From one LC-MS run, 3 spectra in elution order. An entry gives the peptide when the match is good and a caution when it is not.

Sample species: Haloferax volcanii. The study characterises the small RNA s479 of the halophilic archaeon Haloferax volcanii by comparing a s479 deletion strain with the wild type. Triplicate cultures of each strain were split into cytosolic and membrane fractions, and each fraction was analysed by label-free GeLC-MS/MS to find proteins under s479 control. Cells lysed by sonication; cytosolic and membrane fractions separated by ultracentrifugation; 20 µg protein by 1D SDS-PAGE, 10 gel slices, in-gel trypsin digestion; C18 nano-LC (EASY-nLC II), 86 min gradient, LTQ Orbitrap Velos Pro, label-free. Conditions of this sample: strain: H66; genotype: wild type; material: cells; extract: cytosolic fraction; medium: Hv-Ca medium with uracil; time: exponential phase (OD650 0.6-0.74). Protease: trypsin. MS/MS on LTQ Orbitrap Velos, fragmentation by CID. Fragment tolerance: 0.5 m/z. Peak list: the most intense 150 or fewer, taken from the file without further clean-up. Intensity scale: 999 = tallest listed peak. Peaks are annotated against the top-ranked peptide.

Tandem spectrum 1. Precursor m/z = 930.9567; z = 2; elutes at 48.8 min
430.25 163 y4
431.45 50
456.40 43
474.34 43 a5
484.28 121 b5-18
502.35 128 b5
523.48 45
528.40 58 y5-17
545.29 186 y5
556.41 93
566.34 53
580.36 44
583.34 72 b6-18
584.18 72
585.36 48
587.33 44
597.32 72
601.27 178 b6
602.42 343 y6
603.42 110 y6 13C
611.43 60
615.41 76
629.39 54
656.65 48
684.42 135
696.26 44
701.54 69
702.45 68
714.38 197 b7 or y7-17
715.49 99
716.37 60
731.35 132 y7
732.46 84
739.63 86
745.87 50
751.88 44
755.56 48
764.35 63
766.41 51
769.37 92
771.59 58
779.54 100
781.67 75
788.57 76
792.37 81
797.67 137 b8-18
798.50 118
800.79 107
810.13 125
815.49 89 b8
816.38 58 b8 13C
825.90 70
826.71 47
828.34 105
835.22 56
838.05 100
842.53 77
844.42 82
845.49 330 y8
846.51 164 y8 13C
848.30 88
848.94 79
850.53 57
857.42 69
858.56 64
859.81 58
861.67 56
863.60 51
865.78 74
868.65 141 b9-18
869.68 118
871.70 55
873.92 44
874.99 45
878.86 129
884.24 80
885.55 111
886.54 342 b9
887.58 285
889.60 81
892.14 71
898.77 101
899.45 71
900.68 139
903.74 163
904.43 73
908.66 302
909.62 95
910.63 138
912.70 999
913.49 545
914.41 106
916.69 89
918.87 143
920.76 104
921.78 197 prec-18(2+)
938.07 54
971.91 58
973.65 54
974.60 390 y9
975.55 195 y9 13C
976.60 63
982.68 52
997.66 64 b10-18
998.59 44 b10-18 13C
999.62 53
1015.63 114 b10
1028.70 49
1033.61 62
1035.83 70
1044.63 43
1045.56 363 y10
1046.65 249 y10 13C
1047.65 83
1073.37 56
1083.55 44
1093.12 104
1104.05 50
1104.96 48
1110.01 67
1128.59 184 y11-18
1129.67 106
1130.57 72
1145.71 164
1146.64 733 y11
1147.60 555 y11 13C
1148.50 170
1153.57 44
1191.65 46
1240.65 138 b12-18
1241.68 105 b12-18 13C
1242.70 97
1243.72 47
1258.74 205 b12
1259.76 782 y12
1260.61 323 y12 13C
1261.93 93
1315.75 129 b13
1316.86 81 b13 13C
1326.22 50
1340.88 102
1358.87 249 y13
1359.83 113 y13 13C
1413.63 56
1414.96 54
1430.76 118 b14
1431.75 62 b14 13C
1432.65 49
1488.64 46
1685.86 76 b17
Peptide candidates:
* VSSDLVITAENEGN(+0.98)GPTR with an M+1 precursor (0.90)
Mods: deamidation on N14
Elemental formula: C76H126N22O32
Explained intensity: 46%
Observed mass: 1859.899 Da (M+1 peak)
Stretches of unproven order: V1-L5, G15-T17

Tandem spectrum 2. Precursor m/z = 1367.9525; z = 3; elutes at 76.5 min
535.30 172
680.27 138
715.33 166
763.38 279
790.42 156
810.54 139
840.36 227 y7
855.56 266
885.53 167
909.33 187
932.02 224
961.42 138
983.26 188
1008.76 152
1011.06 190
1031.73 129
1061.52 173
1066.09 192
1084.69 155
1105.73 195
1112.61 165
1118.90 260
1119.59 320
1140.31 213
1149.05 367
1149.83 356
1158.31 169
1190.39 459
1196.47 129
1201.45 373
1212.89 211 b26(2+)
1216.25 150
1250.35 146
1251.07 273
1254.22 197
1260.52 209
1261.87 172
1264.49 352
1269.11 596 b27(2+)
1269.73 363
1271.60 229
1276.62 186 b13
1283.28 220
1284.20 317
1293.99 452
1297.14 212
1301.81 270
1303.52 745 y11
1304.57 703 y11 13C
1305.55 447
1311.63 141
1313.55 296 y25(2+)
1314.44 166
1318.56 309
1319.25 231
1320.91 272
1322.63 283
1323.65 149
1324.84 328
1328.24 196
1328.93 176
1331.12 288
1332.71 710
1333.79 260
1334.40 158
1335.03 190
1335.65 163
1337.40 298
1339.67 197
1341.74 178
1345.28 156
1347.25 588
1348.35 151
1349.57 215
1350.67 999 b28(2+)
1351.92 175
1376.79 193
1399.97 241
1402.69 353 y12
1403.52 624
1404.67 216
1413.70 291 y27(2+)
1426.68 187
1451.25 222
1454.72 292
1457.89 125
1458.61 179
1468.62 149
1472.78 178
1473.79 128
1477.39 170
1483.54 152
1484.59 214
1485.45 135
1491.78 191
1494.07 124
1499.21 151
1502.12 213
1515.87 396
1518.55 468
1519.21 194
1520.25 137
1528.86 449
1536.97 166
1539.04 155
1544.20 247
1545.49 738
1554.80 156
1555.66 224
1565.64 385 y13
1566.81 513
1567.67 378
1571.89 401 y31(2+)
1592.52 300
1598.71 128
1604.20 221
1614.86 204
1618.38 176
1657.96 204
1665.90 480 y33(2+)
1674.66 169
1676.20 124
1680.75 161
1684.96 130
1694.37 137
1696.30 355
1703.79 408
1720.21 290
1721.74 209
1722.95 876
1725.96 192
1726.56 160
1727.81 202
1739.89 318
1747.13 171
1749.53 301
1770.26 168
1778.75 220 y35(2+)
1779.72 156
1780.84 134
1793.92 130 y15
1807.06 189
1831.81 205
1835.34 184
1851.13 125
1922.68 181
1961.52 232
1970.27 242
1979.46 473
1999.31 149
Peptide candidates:
* ITDSEILTSSGGDVTGSAISSSDAGN(+0.98)LYVNADYNYESAEK (0.30)
* ITDSEILTSSGGDVTGSAISSSDAGNLYVNADYN(+0.98)YESAEK (0.05)
* something unlisted (0.65)
The fragments leave the site open.
Observed mass: 4100.836 Da

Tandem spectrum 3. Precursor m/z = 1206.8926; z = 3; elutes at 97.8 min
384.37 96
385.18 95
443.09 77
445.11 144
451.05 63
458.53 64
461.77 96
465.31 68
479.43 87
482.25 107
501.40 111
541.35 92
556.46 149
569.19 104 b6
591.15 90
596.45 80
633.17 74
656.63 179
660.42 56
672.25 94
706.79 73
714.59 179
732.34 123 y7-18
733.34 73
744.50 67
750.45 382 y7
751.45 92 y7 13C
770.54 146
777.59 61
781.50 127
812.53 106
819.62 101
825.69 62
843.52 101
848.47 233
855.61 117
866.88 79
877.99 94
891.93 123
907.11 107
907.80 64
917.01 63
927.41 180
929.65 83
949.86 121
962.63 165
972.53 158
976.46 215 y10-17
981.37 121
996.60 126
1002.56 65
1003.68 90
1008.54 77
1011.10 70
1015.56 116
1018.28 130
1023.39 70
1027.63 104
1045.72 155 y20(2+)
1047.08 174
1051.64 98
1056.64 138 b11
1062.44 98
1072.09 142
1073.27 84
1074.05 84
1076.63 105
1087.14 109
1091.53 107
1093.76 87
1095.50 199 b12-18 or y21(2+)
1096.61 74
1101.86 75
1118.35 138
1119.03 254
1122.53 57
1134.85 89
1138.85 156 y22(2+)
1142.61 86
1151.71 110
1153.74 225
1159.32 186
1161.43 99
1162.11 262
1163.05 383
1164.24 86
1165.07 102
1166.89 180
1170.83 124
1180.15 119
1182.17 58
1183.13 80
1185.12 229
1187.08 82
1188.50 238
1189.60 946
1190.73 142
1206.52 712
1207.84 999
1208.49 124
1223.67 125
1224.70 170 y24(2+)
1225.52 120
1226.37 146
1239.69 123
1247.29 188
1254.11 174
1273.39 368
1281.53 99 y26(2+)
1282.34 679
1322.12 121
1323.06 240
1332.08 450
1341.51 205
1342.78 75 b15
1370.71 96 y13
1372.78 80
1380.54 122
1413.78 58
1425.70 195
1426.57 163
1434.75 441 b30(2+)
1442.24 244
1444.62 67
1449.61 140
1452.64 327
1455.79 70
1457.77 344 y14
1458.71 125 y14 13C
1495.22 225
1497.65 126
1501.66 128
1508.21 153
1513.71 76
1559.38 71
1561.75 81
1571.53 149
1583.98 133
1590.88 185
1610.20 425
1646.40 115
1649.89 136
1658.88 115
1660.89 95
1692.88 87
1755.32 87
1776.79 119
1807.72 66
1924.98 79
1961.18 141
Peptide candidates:
* IGVIDASDADVGGDGSVDDSLTTSEFTSGVSSSNSIR with an M+1 precursor (0.80)
* something unlisted (0.20)
Observed mass: 3617.656 Da (M+1 peak)